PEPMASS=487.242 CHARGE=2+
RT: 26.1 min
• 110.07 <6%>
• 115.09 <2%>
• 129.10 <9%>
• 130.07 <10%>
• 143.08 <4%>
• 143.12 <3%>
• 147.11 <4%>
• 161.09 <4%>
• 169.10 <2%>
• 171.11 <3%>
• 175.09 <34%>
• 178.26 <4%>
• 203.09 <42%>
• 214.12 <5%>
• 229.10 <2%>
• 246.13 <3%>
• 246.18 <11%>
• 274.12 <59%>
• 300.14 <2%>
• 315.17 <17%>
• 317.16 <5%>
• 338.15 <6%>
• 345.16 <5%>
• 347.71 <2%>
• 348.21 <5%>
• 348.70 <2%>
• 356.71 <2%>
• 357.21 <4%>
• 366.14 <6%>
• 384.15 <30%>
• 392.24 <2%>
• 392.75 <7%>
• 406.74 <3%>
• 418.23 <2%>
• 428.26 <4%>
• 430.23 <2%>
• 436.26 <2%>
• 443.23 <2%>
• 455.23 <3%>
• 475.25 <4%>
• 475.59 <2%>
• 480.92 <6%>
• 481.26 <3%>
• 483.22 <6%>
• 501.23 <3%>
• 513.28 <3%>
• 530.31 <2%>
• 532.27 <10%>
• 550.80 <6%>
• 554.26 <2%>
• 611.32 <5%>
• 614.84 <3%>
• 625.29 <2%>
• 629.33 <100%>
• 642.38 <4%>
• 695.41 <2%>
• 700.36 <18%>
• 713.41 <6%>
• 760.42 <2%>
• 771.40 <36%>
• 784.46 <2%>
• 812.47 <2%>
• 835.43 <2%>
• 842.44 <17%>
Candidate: MAAAPVAAGSGA (prob. 0.90)
PTMs: none | Elemental formula: C40H68N12O14S | Monoisotopic mass: 972.4699 Da | Explained intensity: 62% | Backbone bonds with an ion: 5 of 11 | Neutral mass: 972.469 Da | Residues whose order the peaks leave open: V6-A12
Interpreted peaks: 532.27 -> y7, 629.33 -> y8, 700.36 -> y9, 771.40 -> y10, 842.44 -> y11, 203.09 -> b2, 274.12 -> b3, 345.16 -> b4, 611.32 -> y8-18, 175.09 -> a2, 246.13 -> a3, 317.16 -> a4, 115.09 -> int. AA-28, 143.08 -> int. AA, 143.12 -> int. VA-28, 169.10 -> int. AP, 171.11 -> int. VA, 214.12 -> int. AAA

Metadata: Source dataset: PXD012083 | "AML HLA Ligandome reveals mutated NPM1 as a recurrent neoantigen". Organism of origin: Homo sapiens. Sample details: clinical group: acute myeloid leukemia; extract: HLA-bound peptides (immunoprecipitation). A protease was not used on the sample before the peptides were measured. Fragmentation | HCD.